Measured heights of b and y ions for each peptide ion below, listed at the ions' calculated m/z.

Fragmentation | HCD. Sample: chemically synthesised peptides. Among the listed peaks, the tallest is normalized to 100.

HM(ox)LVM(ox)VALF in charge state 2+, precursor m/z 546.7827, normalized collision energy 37
166.086 / 50.73 = y1
249.131 / 23.06 = b4^2
279.170 / 20.81 = y2
285.102 / 18.96 = b2
322.648 / 100.00 = b5^2
372.183 / 2.93 = b6^2
398.186 / 11.08 = b3
497.254 / 62.89 = b4
596.311 / 0.97 = y5
644.289 / 97.66 = b5
743.358 / 63.67 = b6
814.395 / 25.85 = b7
927.479 / 1.56 = b8

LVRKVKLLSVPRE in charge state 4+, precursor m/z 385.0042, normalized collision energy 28
148.060 / 0.62 = y1
201.111 / 14.54 = y3^2
213.160 / 0.80 = b2
249.182 / 0.22 = b4^2
250.645 / 0.33 = y4^2
298.716 / 0.47 = b5^2
304.162 / 4.06 = y2
317.567 / 0.42 = b8^3
346.578 / 3.03 = b9^3
362.763 / 1.66 = b6^2
369.261 / 0.83 = b3
379.601 / 0.21 = b10^3
401.214 / 100.00 = y3
419.305 / 3.68 = b7^2
463.985 / 0.18 = b12^3
475.308 / 3.01 = y12^3
475.847 / 6.03 = b8^2
497.356 / 1.60 = b4
500.283 / 2.89 = y4
519.363 / 56.79 = b9^2
568.898 / 3.19 = b10^2
587.315 / 3.29 = y5
596.424 / 1.54 = b5
724.519 / 0.90 = b6
837.603 / 0.63 = b7
950.687 / 0.18 = b8

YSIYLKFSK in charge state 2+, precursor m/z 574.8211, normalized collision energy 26
147.113 / 8.42 = y1
234.145 / 7.64 = y2
251.103 / 40.82 = b2
364.187 / 10.00 = b3
381.213 / 17.31 = y3
393.231 / 8.00 = y6^2
449.773 / 49.22 = y7^2
493.289 / 39.14 = y8^2
509.308 / 18.99 = y4
527.250 / 6.69 = b4
622.392 / 34.74 = y5
640.334 / 2.95 = b5
768.429 / 3.02 = b6
785.456 / 100.00 = y6
898.540 / 57.37 = y7
915.497 / 5.03 = b7
985.572 / 44.26 = y8
1002.529 / 5.62 = b8

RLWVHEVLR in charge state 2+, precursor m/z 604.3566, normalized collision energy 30
175.119 / 100.00 = y1
346.703 / 5.08 = b5^2
387.271 / 17.80 = y3
411.224 / 19.69 = b6^2
460.759 / 30.35 = b7^2
469.764 / 4.42 = y7^2
517.301 / 4.67 = b8^2
653.373 / 6.98 = y5
692.399 / 5.53 = b5
821.442 / 25.54 = b6
920.510 / 7.26 = b7
938.521 / 22.64 = y7
1033.594 / 27.34 = b8
1051.605 / 23.13 = y8

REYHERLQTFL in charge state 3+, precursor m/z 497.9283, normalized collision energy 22
132.102 / 20.61 = y1
279.170 / 9.58 = y2
286.151 / 1.09 = b2
293.640 / 1.97 = b4^2
358.162 / 0.53 = b5^2
380.218 / 1.21 = y3
436.212 / 1.31 = b6^2
449.214 / 0.66 = b3
492.754 / 1.14 = b7^2
556.783 / 14.23 = b8^2
603.817 / 0.59 = y9^2
607.307 / 71.68 = b9^2
680.841 / 100.00 = b10^2
777.462 / 0.62 = y6
906.504 / 1.35 = y7

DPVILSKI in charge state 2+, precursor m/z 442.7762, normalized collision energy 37
132.102 / 19.85 = y1
213.087 / 100.00 = b2
260.197 / 84.13 = y2
312.155 / 77.64 = b3
347.229 / 92.33 = y3
385.263 / 3.10 = y7^2
425.239 / 9.56 = b4
460.313 / 58.30 = y4
538.324 / 2.77 = b5
573.397 / 28.25 = y5
672.465 / 8.72 = y6

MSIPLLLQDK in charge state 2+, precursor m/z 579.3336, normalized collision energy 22
147.113 / 0.45 = y1
219.080 / 14.48 = b2
262.140 / 1.10 = y2
332.164 / 13.00 = b3
390.198 / 1.88 = y3
413.755 / 31.01 = y7^2
429.217 / 0.64 = b4
470.297 / 16.64 = y8^2
503.282 / 3.64 = y4
513.813 / 0.15 = y9^2
542.301 / 0.69 = b5
616.366 / 2.76 = y5
655.385 / 0.72 = b6
729.451 / 2.19 = y6
768.469 / 0.28 = b7
826.503 / 100.00 = y7
896.527 / 0.28 = b8
939.587 / 5.80 = y8
1011.554 / 0.32 = b9
1026.619 / 6.93 = y9

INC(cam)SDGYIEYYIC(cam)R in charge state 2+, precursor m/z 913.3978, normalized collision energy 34
175.119 / 100.00 = y1
228.134 / 53.71 = b2
335.150 / 29.61 = y2
448.234 / 24.49 = y3
611.297 / 61.33 = y4
774.360 / 64.99 = y5
903.403 / 95.75 = y6
1016.487 / 77.59 = y7
1236.572 / 74.12 = y9
1351.599 / 46.04 = y10
1438.631 / 59.42 = y11

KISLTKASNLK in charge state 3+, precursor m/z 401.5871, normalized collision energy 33
147.113 / 41.03 = y1
242.186 / 8.61 = b2
260.197 / 20.00 = y2
266.658 / 1.34 = y5^2
329.218 / 5.73 = b3
330.706 / 9.24 = y6^2
374.240 / 12.50 = y3
381.229 / 19.78 = y7^2
415.261 / 4.05 = b8^2
437.771 / 10.78 = y8^2
442.302 / 7.94 = b4
461.272 / 44.81 = y4
472.282 / 12.17 = b9^2
481.287 / 47.99 = y9^2
528.824 / 4.61 = b10^2
532.309 / 100.00 = y5
537.830 / 19.01 = y10^2
543.350 / 6.54 = b5
660.404 / 32.60 = y6
671.445 / 1.49 = b6
761.452 / 35.86 = y7
874.536 / 7.13 = y8
943.557 / 2.42 = b9
961.568 / 9.21 = y9

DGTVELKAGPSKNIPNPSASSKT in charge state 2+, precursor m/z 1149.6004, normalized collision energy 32
173.056 / 4.12 = b2
248.160 / 20.21 = y2
274.103 / 69.53 = b3
335.193 / 7.73 = y3
373.172 / 31.30 = b4
422.225 / 18.58 = y4
493.262 / 19.68 = y5
502.214 / 60.84 = b5
558.288 / 41.46 = y11^2
580.294 / 11.90 = y6
615.298 / 13.35 = b6
649.341 / 5.82 = b13^2
677.346 / 89.79 = y7
743.393 / 4.88 = b7
791.389 / 10.29 = y8
814.430 / 38.60 = b8
842.455 / 9.81 = y17^2
871.452 / 22.51 = b9
888.442 / 100.00 = y9
898.997 / 4.81 = y18^2
1001.526 / 9.58 = y10
1115.569 / 7.14 = y11

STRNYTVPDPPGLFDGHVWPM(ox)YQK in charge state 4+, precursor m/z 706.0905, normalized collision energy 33
147.113 / 10.65 = y1
275.171 / 5.80 = y2
345.188 / 3.51 = b3
362.175 / 7.67 = b6^2
411.709 / 9.08 = b7^2
438.235 / 8.72 = y3
459.231 / 5.06 = b4
564.273 / 8.98 = y14^3
566.275 / 2.49 = b10^2
581.279 / 6.63 = y9^2
585.270 / 2.88 = y4
596.624 / 67.19 = y15^3
622.294 / 7.68 = b5
667.317 / 7.43 = y17^3
682.323 / 46.80 = y5
723.342 / 45.26 = b6
788.377 / 4.04 = y20^3
797.380 / 9.56 = y13^2
822.410 / 100.00 = b7
826.391 / 3.08 = y21^3
845.906 / 36.84 = y14^2
868.402 / 23.45 = y6
894.432 / 83.20 = y15^2
919.463 / 3.21 = b8
951.946 / 4.24 = y16^2
967.471 / 7.78 = y7
1000.472 / 5.68 = y17^2
1034.490 / 38.26 = b9
1161.551 / 4.39 = y9

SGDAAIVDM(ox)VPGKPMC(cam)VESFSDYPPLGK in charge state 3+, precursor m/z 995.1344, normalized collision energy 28
145.061 / 6.00 = b2
147.113 / 10.16 = y1
204.134 / 16.27 = y2
256.166 / 8.02 = y5^2
260.088 / 27.12 = b3
331.125 / 16.56 = b4
402.162 / 71.97 = b5
414.271 / 14.31 = y4
511.324 / 100.00 = y5
515.246 / 30.96 = b6
614.314 / 11.07 = b7
674.387 / 36.89 = y6
729.341 / 6.48 = b8
789.414 / 9.09 = y7
863.894 / 9.12 = y15^2
876.446 / 15.73 = y8
956.453 / 5.01 = y17^2
975.445 / 7.51 = b10
1004.979 / 62.89 = y18^2
1023.515 / 12.32 = y9
1054.513 / 12.41 = y19^2
1110.547 / 20.36 = y10
1128.031 / 6.42 = y20^2
1185.544 / 14.21 = y21^2
1235.079 / 17.91 = y22^2
1239.589 / 13.22 = y11
1338.658 / 7.27 = y12
1726.781 / 16.06 = y15